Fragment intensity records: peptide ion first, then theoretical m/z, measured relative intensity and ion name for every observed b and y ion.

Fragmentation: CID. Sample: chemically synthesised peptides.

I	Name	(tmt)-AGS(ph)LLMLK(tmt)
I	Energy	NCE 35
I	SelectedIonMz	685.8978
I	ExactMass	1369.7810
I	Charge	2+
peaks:
m/z 301.207: 90 <b(1)> / m/z 358.229: 70 <b(2)> / m/z 376.276: 729 <y(1)> / m/z 423.788: 10 <y(5)++> / m/z 489.360: 450 <y(2)> / m/z 507.287: 20 <y(6)++>
m/z 525.227: 30 <b(3)> / m/z 535.798: 20 <y(7)++> / m/z 620.400: 559 <y(3)> / m/z 733.484: 310 <y(4)> / m/z 751.395: 280 <b(5)> / m/z 846.568: 999 <y(5)>
m/z 882.436: 260 <b(6)> / m/z 995.520: 290 <b(7)> / m/z 1013.567: 40 <y(6)> / m/z 1070.588: 40 <y(7)>

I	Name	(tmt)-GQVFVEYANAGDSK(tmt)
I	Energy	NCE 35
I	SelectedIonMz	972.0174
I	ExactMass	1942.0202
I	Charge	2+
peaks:
m/z 287.192: 20 <b(1)> / m/z 376.276: 100 <y(1)> / m/z 415.250: 230 <b(2)> / m/z 463.308: 999 <y(2)> / m/z 514.319: 290 <b(3)> / m/z 578.335: 50 <y(3)>
m/z 635.356: 210 <y(4)> / m/z 661.387: 500 <b(4)> / m/z 706.393: 160 <y(5)> / m/z 760.456: 410 <b(5)> / m/z 820.436: 260 <y(6)> / m/z 889.498: 579 <b(6)>
m/z 891.473: 320 <y(7)> / m/z 1052.561: 290 <b(7)> / m/z 1054.537: 440 <y(8)> / m/z 1123.599: 230 <b(8)> / m/z 1183.579: 440 <y(9)> / m/z 1237.641: 170 <b(9)>
m/z 1282.648: 260 <y(10)> / m/z 1308.679: 180 <b(10)> / m/z 1365.700: 50 <b(11)> / m/z 1429.716: 340 <y(11)> / m/z 1480.727: 719 <b(12)> / m/z 1528.785: 110 <y(12)>
m/z 1567.759: 50 <b(13)> / m/z 1656.843: 20 <y(13)>

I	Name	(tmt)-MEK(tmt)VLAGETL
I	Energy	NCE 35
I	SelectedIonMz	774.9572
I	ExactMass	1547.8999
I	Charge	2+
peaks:
m/z 361.211: 30 <b(1)> / m/z 490.253: 70 <b(2)> / m/z 530.335: 390 <y(8)++> / m/z 565.854: 410 <b(6)++> / m/z 594.365: 210 <b(7)++> / m/z 603.335: 20 <y(6)>
m/z 658.886: 999 <b(8)++> / m/z 709.410: 500 <b(9)++> / m/z 847.511: 40 <b(3)> / m/z 946.580: 80 <b(4)> / m/z 1059.661: 160 <y(8)> / m/z 1130.701: 50 <b(6)>
m/z 1187.722: 30 <b(7)> / m/z 1188.704: 50 <y(9)> / m/z 1316.765: 30 <b(8)>

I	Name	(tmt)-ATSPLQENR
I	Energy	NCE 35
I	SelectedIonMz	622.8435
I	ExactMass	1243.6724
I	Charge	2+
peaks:
m/z 175.119: 20 <y(1)> / m/z 273.635: 160 <y(4)++> / m/z 289.162: 659 <y(2)> / m/z 301.207: 290 <b(1)> / m/z 330.177: 10 <y(5)++> / m/z 402.255: 220 <b(2)>
m/z 418.204: 70 <y(3)> / m/z 472.743: 30 <y(8)++> / m/z 489.287: 490 <b(3)> / m/z 546.263: 50 <y(4)> / m/z 586.340: 30 <b(4)> / m/z 659.347: 30 <y(5)>
m/z 699.424: 500 <b(5)> / m/z 756.400: 400 <y(6)> / m/z 827.482: 490 <b(6)> / m/z 843.432: 300 <y(7)> / m/z 944.480: 549 <y(8)> / m/z 956.525: 999 <b(7)>
m/z 1070.568: 300 <b(8)>

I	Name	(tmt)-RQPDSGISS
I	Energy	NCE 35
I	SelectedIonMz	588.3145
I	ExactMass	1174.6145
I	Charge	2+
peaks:
m/z 193.082: 30 <y(2)> / m/z 306.166: 20 <y(3)> / m/z 363.708: 999 <b(4)++> / m/z 386.271: 70 <b(1)> / m/z 407.224: 50 <b(5)++> / m/z 435.735: 220 <b(6)++>
m/z 450.219: 30 <y(5)> / m/z 492.277: 430 <b(7)++> / m/z 514.330: 100 <b(2)> / m/z 535.793: 609 <b(8)++> / m/z 565.246: 50 <y(6)> / m/z 662.299: 70 <y(7)>
m/z 726.410: 110 <b(4)> / m/z 870.463: 60 <b(6)> / m/z 983.547: 90 <b(7)> / m/z 1070.579: 10 <b(8)>

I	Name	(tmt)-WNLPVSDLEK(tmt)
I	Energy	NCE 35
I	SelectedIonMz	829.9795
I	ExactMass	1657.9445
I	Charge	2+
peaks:
m/z 376.276: 160 <y(1)> / m/z 416.250: 110 <b(1)> / m/z 505.318: 60 <y(2)> / m/z 530.292: 450 <b(2)> / m/z 618.402: 519 <y(3)> / m/z 643.377: 470 <b(3)>
m/z 733.429: 80 <y(4)> / m/z 740.429: 30 <b(4)> / m/z 820.461: 160 <y(5)> / m/z 839.498: 50 <b(5)> / m/z 919.530: 40 <y(6)> / m/z 926.530: 40 <b(6)>
m/z 1016.583: 999 <y(7)> / m/z 1041.557: 430 <b(7)> / m/z 1129.667: 140 <y(8)> / m/z 1154.641: 40 <b(8)> / m/z 1243.710: 190 <y(9)> / m/z 1283.683: 140 <b(9)>

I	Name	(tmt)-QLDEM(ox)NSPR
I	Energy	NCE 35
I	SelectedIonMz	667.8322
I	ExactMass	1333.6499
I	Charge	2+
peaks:
m/z 358.229: 111 <b(1)> / m/z 586.340: 999 <b(3)> / m/z 620.282: 111 <y(5)> / m/z 715.382: 111 <b(4)> / m/z 749.325: 555 <y(6)>

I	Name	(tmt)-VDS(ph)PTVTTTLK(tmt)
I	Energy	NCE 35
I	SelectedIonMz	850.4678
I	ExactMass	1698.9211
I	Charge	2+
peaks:
m/z 329.239: 70 <b(1)> / m/z 376.276: 210 <y(1)> / m/z 396.755: 10 <y(5)++> / m/z 444.266: 290 <b(2)> / m/z 446.289: 10 <y(6)++> / m/z 489.360: 60 <y(2)>
m/z 590.407: 70 <y(3)> / m/z 611.264: 40 <b(3)> / m/z 628.839: 20 <y(9)++> / m/z 686.352: 20 <y(10)++> / m/z 691.455: 90 <y(4)> / m/z 792.503: 919 <y(5)>
m/z 809.364: 100 <b(5)> / m/z 891.571: 100 <y(6)> / m/z 908.433: 50 <b(6)> / m/z 992.619: 30 <y(7)> / m/z 1009.480: 10 <b(7)> / m/z 1089.672: 999 <y(8)>
m/z 1110.528: 20 <b(8)> / m/z 1211.576: 20 <b(9)> / m/z 1256.670: 110 <y(9)> / m/z 1324.660: 40 <b(10)> / m/z 1371.697: 30 <y(10)>